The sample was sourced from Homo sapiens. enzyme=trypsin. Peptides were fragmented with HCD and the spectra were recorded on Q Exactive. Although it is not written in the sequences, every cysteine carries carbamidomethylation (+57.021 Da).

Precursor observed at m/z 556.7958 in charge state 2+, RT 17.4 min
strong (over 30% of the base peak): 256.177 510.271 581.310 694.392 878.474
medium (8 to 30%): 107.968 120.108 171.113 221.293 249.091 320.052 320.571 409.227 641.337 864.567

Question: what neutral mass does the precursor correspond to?
1111.577 Da, the result of (m/z minus 1.00728) times 2.

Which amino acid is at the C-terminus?
Arginine (R).

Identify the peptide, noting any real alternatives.
VATM(+15.99)LATGGNR(+6.02)
Confidence: 0.99

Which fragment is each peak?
[(171.113, "b2"), (249.091, "internal TM(+15.99)"), (409.227, "y4"), (510.271, "y5"), (581.310, "y6"), (694.392, "y7"), (878.474, "y9-64")]

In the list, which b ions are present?
b2.

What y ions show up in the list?
y4, y5, y6 and y7.

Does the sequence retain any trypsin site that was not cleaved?
None.